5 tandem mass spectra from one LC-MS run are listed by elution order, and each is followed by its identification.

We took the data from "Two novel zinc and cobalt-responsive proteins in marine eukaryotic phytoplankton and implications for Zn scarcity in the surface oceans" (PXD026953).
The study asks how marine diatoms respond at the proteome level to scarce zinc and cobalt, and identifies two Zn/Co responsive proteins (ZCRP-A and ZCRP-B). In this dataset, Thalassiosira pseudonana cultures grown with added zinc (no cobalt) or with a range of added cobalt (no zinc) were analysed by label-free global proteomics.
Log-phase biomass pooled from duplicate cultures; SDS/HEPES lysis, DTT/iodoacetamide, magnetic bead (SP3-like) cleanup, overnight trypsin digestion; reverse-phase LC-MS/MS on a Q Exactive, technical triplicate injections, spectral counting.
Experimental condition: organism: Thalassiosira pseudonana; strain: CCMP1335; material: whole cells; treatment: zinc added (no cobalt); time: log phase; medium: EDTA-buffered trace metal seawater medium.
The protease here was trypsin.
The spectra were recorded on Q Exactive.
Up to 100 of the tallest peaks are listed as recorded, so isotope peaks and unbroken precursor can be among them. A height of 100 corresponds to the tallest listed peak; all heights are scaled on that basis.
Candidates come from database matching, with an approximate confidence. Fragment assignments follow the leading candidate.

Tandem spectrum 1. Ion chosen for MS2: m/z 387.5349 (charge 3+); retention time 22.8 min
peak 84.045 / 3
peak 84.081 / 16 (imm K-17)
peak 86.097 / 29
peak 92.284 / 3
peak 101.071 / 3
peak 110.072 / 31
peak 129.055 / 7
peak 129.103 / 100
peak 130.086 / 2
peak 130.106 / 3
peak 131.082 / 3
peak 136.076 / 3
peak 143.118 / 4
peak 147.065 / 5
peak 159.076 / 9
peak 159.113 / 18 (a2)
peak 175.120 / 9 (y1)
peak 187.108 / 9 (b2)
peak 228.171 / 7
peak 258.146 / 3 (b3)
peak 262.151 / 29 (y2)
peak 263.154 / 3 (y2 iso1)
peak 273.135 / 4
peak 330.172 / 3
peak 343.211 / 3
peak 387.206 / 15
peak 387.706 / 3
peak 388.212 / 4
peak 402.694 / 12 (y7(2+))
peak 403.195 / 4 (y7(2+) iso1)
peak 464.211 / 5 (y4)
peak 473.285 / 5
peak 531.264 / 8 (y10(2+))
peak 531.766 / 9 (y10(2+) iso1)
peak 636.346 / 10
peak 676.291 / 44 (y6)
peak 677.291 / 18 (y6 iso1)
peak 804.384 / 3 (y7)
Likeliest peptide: VSAVKPDSDSR
Confidence: confident
Lower-ranked matches: nothing close

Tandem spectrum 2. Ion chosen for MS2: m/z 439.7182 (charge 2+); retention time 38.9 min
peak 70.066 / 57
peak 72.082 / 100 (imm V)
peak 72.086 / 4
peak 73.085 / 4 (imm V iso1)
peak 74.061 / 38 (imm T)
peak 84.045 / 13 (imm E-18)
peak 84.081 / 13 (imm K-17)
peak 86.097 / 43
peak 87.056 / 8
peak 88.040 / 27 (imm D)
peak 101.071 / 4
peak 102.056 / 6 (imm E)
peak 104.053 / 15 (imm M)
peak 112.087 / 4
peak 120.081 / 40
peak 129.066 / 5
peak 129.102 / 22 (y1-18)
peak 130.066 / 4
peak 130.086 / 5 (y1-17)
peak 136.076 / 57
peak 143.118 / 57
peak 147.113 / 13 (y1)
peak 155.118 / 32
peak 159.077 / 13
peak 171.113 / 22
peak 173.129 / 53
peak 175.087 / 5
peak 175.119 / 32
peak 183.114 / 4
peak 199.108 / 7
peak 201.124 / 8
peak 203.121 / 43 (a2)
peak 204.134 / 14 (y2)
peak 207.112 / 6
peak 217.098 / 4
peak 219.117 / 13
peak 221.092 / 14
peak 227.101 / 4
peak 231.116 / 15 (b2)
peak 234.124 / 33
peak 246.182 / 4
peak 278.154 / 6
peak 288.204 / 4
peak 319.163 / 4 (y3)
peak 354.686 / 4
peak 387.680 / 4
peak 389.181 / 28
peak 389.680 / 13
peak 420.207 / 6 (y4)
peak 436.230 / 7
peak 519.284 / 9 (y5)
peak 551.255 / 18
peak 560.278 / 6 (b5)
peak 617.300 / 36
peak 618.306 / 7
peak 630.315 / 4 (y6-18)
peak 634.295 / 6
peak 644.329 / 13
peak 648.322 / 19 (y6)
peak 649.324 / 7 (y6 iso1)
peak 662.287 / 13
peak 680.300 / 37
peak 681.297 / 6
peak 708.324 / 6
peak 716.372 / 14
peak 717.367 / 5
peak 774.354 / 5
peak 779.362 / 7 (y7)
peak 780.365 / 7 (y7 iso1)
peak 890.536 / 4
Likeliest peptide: VMEVTDGK
Confidence: confident
Lower-ranked matches: nothing close

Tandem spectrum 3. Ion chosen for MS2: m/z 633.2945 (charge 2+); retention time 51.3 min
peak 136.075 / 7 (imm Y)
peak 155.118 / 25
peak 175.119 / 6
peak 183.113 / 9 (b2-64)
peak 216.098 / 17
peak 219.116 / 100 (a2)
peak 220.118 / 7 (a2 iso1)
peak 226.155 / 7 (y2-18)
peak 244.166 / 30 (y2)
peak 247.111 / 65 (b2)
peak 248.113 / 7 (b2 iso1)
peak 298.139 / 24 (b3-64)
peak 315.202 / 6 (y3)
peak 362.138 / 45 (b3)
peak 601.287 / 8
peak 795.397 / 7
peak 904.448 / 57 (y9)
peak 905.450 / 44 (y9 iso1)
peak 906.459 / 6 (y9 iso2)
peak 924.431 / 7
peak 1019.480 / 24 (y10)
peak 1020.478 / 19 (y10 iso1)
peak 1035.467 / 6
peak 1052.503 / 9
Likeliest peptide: M[Oxidation]VDPSNAGYAPK
Confidence: fairly confident
Lower-ranked matches: nothing close

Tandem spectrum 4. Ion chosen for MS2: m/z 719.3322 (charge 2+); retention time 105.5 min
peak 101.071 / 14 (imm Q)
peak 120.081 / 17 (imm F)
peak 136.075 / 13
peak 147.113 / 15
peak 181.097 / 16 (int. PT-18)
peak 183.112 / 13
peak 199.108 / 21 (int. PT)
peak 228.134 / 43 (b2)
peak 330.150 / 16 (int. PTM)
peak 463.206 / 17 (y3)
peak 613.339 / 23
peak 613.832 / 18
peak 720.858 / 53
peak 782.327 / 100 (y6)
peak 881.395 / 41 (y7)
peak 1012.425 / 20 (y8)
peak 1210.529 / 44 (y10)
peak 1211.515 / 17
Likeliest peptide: LNPTMVGFDQC[Carbamidomethyl]R
Confidence: fairly confident
Lower-ranked matches: nothing close

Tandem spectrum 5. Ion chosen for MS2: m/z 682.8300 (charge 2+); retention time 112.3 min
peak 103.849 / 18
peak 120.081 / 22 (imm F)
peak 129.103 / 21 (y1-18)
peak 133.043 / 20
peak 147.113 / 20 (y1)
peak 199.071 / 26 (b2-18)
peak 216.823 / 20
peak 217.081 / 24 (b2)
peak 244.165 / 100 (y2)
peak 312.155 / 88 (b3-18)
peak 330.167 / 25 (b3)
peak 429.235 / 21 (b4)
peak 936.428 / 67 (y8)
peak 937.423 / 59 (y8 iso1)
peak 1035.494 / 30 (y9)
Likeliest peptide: DTLVVESFDDPK
Confidence: fairly confident
Lower-ranked matches: nothing close